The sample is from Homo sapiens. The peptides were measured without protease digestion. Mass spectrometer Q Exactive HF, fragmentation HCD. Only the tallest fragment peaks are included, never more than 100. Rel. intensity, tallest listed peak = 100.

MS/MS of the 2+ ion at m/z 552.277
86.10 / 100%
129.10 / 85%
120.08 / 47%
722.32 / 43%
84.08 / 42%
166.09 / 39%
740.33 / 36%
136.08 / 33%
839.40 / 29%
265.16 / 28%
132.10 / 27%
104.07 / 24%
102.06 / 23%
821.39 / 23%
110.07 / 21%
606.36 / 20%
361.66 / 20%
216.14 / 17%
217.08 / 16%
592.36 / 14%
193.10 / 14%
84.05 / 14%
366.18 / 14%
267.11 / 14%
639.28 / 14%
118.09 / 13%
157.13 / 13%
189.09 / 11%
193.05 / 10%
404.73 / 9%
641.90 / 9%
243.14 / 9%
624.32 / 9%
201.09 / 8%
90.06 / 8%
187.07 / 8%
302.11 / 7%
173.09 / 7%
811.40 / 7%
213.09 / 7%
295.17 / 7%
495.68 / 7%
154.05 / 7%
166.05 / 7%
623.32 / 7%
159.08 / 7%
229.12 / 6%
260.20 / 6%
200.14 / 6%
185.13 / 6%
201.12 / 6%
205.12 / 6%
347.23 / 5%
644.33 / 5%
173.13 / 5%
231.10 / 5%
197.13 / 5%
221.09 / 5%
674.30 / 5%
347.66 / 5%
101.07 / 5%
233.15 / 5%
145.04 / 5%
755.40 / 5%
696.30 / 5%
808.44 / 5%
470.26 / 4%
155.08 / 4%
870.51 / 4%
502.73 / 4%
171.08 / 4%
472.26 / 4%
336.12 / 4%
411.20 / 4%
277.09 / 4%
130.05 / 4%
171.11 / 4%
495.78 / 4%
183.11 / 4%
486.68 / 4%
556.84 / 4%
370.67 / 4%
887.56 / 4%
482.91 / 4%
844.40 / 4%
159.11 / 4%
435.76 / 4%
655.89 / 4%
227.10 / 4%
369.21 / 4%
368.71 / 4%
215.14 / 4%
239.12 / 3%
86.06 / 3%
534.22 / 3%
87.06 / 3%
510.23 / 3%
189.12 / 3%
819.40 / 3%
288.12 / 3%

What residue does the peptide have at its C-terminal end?
F (phenylalanine).

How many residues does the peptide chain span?
Residue count: 10.

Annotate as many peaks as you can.
- 166.09: y1
- 265.16: y2
- 267.11: b2
- 366.18: b3
- 510.23: b5
- 639.28: b6
- 740.33: b7
- 370.67: b7^2
- 839.40: b8
- 722.32: b7-18
- 361.66: b7-18^2
- 821.39: b8-18
- 411.20: b8-18^2
- 239.12: a2
- 811.40: a8
- 288.12: GET internal
- 84.05: imm. E-18
- 102.06: imm. E
- 110.07: imm. H
- 120.08: imm. F

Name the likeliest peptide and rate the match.
HEVSGETVVF [confident]

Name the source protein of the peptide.
Proteasome adapter and scaffold protein ECM29 (ECPAS, Q5VYK3), residues 1040 to 1049.

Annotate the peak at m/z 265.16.
At m/z 265.16: y2, corresponding to the last 2 residues (VF), charge 1+.